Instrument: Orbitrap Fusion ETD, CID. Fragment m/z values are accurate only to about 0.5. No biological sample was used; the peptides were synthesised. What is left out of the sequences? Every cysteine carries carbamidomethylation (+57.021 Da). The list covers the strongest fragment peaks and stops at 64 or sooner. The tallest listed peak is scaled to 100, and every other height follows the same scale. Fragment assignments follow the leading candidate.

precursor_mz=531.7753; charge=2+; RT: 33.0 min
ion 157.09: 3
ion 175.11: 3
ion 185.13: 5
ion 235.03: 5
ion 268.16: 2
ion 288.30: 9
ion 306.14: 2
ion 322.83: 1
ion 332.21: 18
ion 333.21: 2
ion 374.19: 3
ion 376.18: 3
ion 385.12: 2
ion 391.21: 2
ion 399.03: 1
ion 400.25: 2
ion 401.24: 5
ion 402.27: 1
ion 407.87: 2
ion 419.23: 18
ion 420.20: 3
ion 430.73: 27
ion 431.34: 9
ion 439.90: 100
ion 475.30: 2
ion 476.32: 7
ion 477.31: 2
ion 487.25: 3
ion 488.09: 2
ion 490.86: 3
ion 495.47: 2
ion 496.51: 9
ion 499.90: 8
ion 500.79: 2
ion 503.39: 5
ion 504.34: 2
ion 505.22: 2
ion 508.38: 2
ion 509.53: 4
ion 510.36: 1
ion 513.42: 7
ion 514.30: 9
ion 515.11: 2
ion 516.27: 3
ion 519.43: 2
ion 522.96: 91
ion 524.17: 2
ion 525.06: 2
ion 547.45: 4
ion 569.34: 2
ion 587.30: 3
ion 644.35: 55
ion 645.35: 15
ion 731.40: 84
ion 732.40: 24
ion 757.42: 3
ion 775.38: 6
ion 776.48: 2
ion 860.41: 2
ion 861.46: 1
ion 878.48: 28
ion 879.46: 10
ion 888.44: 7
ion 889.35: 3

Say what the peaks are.
y1 (175.11), y2 (288.30), y4 (476.32), y5 (547.45), y6 (644.35), y7 (731.40), y8 (878.48), y8++ (439.90), y9++ (496.51), b2 (185.13), b3 (332.21), b5 (516.27), b6 (587.30), b8 (775.38), b9 (888.44), y8-H2O++ (430.73), b8-H2O (757.42), b4 or y3 (419.23), parent-H2O++ (522.96), y4 13C (477.31), y6 13C (645.35), y7 13C (732.40), b8 13C (776.48), y8 13C (879.46), b9 13C (889.35)

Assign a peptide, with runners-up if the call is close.
ALM[Oxidation]SPAGMLR
Estimated confidence: very strong, 99%